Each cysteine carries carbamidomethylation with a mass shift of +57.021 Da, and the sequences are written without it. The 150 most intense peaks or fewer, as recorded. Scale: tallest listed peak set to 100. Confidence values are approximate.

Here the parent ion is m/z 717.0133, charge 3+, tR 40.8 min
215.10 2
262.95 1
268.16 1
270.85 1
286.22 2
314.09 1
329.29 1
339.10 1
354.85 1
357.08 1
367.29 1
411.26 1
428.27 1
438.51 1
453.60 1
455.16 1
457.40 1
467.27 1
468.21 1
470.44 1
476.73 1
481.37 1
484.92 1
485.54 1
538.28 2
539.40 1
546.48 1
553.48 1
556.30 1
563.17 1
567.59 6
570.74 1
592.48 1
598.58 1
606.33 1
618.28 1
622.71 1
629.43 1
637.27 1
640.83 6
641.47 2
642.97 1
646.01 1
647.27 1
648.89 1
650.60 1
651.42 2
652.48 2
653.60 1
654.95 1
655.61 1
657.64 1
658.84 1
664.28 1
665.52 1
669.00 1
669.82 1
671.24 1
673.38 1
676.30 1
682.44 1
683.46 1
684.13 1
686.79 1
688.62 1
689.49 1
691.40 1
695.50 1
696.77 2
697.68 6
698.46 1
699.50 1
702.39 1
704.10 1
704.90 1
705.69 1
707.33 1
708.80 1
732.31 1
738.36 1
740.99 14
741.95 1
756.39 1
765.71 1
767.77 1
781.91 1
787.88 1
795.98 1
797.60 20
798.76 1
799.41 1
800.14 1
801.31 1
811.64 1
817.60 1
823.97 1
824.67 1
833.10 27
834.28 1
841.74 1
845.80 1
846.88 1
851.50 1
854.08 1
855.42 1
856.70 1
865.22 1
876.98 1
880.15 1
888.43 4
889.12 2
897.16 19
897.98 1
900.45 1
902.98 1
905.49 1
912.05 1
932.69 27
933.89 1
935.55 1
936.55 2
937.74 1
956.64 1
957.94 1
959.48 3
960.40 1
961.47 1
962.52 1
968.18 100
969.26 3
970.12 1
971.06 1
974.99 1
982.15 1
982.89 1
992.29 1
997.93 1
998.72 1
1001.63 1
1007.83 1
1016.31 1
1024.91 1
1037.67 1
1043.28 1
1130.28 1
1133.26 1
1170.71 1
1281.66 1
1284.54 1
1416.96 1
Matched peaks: 968.18 (y18 2+); 833.10 (y15 2+); 932.69 (y17 2+); 797.60 (y14 2+); 897.16 (y16 2+); 740.99 (y13 2+); 640.83 (y11 2+); 697.68 (y12 2+); 567.59 (y10 2+); 538.28 (b6-H2O)
Candidates:
1. TLAAQALSIFGDHGDVM(ox)ACR (confidence 0.99)
Elemental formula: C90H145N27O30S2
Precursor error: +4.1 ppm
Intensity explained: 73%
Bond coverage: 9 of 19
Source protein: Pyruvate:ferredoxin oxidoreductase (nifJ, A0A1F2PLS7)
Position in protein: 115-134
Neutral mass: 2148.018 Da
Residues the ladder does not order: T1-L2, G11-R20

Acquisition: Species in the dataset: Acetobacterium wieringae and Anaerotignum neopropionicum DSM 3847. The study asks how a synthetic co-culture of the carboxydotrophic acetogen Acetobacterium wieringae strain JM and the propionigenic Anaerotignum neopropionicum converts carbon monoxide into propionate. Co-cultures grown on CO with acetate were sampled for proteomics at the acetogenic phase (day 4) and at later propionigenic phases (days 11 and 15); gel lanes were cut into slices and measured separately. Experimental condition: strain: Acetobacterium wieringae strain JM + Anaerotignum neopropionicum DSM 3847; material: cell pellet; treatment: carbon monoxide with 20 mM acetate; medium: basal medium with 1 mM formate, 0.1 g/L yeast extract, 20 mM acetate, CO/N2/CO2 (50:30:20) headspace; time: day 4; extract: SDS lysate, in-gel trypsin digest; fraction: gel slice 1. Digestion protease: trypsin. MS/MS on LTQ Orbitrap, fragmentation by CID. Fragments were measured at unit resolution, so match them within 0.5 m/z.